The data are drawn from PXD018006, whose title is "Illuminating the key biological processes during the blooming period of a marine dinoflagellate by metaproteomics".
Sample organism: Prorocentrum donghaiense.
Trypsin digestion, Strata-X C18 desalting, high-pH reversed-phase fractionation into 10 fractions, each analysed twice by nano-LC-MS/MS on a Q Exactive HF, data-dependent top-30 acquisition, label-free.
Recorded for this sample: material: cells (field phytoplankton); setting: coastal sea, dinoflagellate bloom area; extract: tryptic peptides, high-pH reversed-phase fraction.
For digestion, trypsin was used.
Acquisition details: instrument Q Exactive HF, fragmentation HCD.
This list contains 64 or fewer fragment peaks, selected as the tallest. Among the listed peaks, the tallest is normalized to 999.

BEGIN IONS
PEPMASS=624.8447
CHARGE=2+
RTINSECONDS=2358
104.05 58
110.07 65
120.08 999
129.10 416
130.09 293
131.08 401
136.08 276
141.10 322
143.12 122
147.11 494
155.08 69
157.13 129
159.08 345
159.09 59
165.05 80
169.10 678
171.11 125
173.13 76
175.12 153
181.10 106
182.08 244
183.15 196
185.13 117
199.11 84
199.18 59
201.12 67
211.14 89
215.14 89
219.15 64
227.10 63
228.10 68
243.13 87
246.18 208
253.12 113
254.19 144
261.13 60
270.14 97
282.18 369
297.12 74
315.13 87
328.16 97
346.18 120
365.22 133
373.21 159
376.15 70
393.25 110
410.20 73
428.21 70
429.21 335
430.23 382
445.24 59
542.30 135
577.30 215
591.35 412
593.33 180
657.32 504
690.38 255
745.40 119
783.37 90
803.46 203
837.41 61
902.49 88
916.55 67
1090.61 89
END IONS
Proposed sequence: SASSLILFGPEK - very strong, 99%
PTMs: none; Share of listed intensity explained: 39%; Backbone bonds with an ion: 8 of 11; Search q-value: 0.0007; Observed mass: 1247.675 Da; Residues whose order the peaks leave open: S1-A2, P10-E11
Assigned peaks:
| m/z | ion |
|---|---|
| 147.11 | y1 |
| 373.21 | y3 |
| 430.23 | y4 |
| 577.30 | y5 |
| 690.38 | y6 |
| 803.46 | y7 |
| 916.55 | y8 |
| 1090.61 | y10 |
| 159.08 | b2 |
| 129.10 | y1-H2O |
| 130.09 | y1-NH3 |
| 228.10 | b3-H2O |
| 315.13 | b4-H2O |
| 428.21 | b5-H2O |
| 131.08 | a2 |
| 120.08 | F immonium |